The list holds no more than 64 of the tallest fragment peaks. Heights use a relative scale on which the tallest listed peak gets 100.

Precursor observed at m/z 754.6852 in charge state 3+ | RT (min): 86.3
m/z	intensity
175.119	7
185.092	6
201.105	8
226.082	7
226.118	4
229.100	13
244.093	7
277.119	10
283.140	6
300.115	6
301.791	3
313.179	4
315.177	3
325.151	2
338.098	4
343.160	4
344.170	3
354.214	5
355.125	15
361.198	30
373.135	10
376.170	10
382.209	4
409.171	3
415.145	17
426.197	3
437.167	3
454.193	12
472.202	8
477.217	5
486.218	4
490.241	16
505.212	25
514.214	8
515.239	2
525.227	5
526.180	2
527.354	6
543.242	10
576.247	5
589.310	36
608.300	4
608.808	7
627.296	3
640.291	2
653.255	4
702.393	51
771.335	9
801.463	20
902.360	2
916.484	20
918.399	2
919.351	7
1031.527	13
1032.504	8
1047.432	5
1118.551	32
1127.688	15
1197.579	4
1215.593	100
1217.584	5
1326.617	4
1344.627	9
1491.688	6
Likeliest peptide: ENEVAPMFEPSDDVIVEWR - 0.99
Modified residues: none | Share of listed intensity explained: 82% | Backbone bonds with an ion: 17 of 18 | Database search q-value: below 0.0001 | Protein match: Uncharacterized protein (SMACR_03939, A0A8S9A350) | Species: Sordaria macrospora | Residues the ladder does not order: E1-N2
Peak annotations:
175.119  y1
185.092  int(PS)
201.105  int(PM-CO)
226.082  b2-H2O
229.100  int(PM)
244.093  b2
277.119  int(FE)
325.151  int(NEV-H2O)
343.160  int(NEV)
344.170  y2-NH3
355.125  b3-H2O
361.198  y2
373.135  b3
376.170  int(PMF)
415.145  int(PSDD)
454.193  b4-H2O
472.202  b4
490.241  y3
505.212  int(PMFE)
514.214  int(PSDDV)
525.227  b5-H2O
543.242  b5
589.310  y4
608.300  y10++
627.296  int(PSDDVI)
640.291  b6
702.393  y5
771.335  b7
801.463  y6
916.484  y7
918.399  b8
1031.527  y8
1047.432  b9
1118.551  y9
1197.579  y10-H2O
1215.593  y10
1326.617  y11-H2O
1344.627  y11
1491.688  y12

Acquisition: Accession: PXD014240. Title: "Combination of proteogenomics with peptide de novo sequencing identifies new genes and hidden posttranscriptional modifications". The biological source of the sample is Sordaria macrospora. The sample: strain: R19027 (wild type); genotype: wild type; genome: PRJNA391581; material: mycelium; time: 7 days; medium: BMM liquid medium; method: trypsin digestion, pH 8. The protease here was trypsin.